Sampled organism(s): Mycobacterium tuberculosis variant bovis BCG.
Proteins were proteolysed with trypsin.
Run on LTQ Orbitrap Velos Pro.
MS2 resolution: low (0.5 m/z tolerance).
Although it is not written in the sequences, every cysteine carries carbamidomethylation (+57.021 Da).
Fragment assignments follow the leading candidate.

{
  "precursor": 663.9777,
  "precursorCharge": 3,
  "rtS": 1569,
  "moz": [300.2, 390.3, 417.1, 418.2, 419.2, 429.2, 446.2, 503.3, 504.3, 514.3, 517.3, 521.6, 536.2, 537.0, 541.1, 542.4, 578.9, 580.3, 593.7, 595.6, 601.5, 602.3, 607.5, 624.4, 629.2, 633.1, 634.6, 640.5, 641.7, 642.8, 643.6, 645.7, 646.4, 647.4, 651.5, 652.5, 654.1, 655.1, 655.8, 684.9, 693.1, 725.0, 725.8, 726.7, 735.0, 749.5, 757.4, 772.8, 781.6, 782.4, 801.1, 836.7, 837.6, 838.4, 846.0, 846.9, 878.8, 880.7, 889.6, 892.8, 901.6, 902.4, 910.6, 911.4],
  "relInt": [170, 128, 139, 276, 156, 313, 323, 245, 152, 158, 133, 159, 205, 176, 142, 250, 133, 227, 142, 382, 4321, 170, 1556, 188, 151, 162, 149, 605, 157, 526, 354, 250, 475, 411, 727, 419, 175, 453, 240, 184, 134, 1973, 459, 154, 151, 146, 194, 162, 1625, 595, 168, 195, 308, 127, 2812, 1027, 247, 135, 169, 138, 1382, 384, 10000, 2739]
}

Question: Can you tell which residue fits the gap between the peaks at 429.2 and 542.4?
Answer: The gap comes to 113.2. The residue that fits is leucine or isoleucine (L/I), residue mass 113.1.

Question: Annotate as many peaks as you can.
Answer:
536.2: y9²⁺
651.5: y11²⁺
725.0: y12²⁺
781.6: y13²⁺
846.0: y14²⁺
910.6: y15²⁺
429.2: b4
542.4: b5
901.6: y15-H2O²⁺
601.5: y15-H2O³⁺
607.5: y15³⁺ or y5-NH3

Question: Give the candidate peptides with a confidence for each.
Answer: AVEEIM[+15.9949]DDYAGRPHWGK (confidence 99%)

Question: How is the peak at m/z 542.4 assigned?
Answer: Peak m/z 542.4 -> b5: the first 5 residues (AVEEI), charge 1+.